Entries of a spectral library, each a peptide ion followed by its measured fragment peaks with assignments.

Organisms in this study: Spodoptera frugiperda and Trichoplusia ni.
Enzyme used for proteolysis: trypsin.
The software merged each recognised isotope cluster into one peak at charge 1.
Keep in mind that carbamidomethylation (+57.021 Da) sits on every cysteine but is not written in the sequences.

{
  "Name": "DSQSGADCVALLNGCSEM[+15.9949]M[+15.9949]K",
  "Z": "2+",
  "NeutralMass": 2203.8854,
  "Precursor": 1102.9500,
  "peaks": [[924.352,100,"y8-CH4SO"],[1221.562,85,"y11-CH4SO"],[1037.440,72,"y9-CH4SO"],[810.311,68,"y7-CH4SO"],[988.353,64,"y8"],[1157.561,53],[874.310,51,"y7"],[860.358,50],[331.123,50,"b3"],[1285.560,47,"y11"],[441.180,42,"y3"],[313.115,40,"b3-H2O"],[973.452,37],[1086.529,37],[377.185,35,"y3-CH4SO"],[1214.526,34,"y10"],[216.098,34,"internal SGA"],[746.318,29],[657.260,28,"y5"],[1150.522,26,"y10-CH4SO"],[643.236,25,"b7-H2O"],[418.157,24,"b4"],[2140.903,23],[294.148,23,"y2"],[661.253,23],[528.206,20,"b6-H2O"],[593.262,20,"y5-CH4SO"],[546.218,20,"b6"],[263.138,19],[907.333,17],[511.176,16],[1595.693,16,"y14-CH4SO"],[400.144,16,"b4-H2O"],[1320.636,16,"y12-CH4SO"],[1039.427,15],[203.067,15,"b2"],[198.087,14,"internal SGA-H2O"],[529.191,14,"b6-NH3"],[991.378,14,"b10"],[185.056,13,"b2-H2O"],[260.109,13],[375.133,13,"internal DCV"],[459.184,13],[446.173,13,"internal ADCV"],[753.287,12,"y6-CH4SO"],[590.226,12],[244.092,12,"internal GAD"],[276.065,12],[175.119,12],[1020.412,11],[457.170,10,"b5-H2O"],[920.348,9,"b9"],[147.113,9,"y1"],[232.112,9],[499.213,9],[285.121,9],[510.194,9],[199.072,9],[313.188,9],[327.131,9],[570.231,9,"y4"],[382.137,8],[493.166,8],[491.159,8]]
}
Conf.: near certain

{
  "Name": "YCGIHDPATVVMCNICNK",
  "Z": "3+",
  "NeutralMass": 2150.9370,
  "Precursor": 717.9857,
  "peaks": [[136.076,100,"immonium Y"],[249.160,67],[997.419,67,"b9-H2O"],[421.185,51,"y3"],[746.290,47,"b6"],[939.381,45,"y7"],[277.154,43],[529.298,42],[808.342,40,"y6"],[1015.428,30,"b9"],[129.102,28,"y1-H2O"],[319.161,27],[1114.498,25,"b10"],[1096.486,24,"b10-H2O"],[275.080,23,"internal CN"],[110.071,21,"immonium H"],[261.155,20,"y2"],[648.312,20,"y5"],[133.043,20,"immonium C(cam)"],[388.163,19,"internal CNI"],[1038.450,19,"y8"],[253.093,19,"internal HD"],[504.282,18],[834.355,16],[915.434,15],[147.113,15,"y1"],[292.079,14,"internal MC"],[181.097,13],[914.380,13,"b8"],[404.160,13,"y3-NH3"],[423.197,12,"internal GIHD"],[155.118,12],[631.267,11,"b5"],[203.121,11],[406.120,11,"internal MCN"],[173.128,11,"internal TV-CO"],[886.386,11,"a8"],[324.101,11,"b2"],[534.271,11,"y4"],[215.139,11],[204.135,10],[235.143,10],[674.321,9],[120.081,9],[130.086,9,"y1-NH3"],[201.123,9,"internal TV"],[185.165,8],[386.148,8],[1213.565,8,"b11"],[226.118,8],[1044.482,8],[583.227,8],[1086.502,8,"a10"],[491.209,7],[243.132,7],[1157.566,7],[381.122,7,"b3"],[326.170,7],[511.290,7],[244.130,6,"y2-NH3"],[171.149,6],[519.205,6,"internal MCNI"],[644.324,6],[603.272,6,"a5"]]
}
Conf.: near certain